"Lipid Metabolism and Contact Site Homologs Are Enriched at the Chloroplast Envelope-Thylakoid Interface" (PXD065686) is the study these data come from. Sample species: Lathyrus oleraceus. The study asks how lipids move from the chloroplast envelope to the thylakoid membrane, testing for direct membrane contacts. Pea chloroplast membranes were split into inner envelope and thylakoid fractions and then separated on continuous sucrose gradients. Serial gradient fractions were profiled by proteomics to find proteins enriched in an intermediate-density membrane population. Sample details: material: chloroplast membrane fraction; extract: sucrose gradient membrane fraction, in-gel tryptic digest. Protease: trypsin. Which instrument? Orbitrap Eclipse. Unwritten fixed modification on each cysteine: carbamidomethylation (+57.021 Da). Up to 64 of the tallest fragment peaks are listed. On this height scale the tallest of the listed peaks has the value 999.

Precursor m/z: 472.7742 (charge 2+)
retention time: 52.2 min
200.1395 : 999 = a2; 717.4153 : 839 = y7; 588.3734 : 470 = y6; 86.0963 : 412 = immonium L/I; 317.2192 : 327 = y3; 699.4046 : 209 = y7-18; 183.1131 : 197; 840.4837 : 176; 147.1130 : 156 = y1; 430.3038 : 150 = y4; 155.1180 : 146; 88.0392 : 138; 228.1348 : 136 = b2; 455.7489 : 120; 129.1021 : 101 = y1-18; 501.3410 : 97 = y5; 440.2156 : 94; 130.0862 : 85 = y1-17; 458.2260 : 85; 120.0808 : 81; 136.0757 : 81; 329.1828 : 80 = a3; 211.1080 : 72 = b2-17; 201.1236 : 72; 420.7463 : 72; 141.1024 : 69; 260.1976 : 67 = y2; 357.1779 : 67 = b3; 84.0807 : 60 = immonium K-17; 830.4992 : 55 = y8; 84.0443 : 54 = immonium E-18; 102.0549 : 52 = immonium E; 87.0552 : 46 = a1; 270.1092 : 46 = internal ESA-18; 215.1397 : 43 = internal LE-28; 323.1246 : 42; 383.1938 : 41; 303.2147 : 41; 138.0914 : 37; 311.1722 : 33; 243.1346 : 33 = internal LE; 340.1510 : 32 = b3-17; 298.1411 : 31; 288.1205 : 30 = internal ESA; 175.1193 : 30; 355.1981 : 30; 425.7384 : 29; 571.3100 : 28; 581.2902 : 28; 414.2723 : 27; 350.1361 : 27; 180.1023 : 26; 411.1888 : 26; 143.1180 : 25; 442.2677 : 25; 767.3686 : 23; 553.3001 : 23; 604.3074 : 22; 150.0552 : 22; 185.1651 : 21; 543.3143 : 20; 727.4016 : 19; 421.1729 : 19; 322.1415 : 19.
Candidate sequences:
  NLESAIGIK | secure, 99%
Modifications: none; Chemical formula: C41H73N11O14; Monoisotopic mass: 943.5338 Da; Precursor error: +0.0 ppm; Explained intensity: 70%; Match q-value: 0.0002; Protein match: Phosphatidylglycerophosphatase (KIW84_053241, A0A9D5AG22); Residues the ladder does not order: none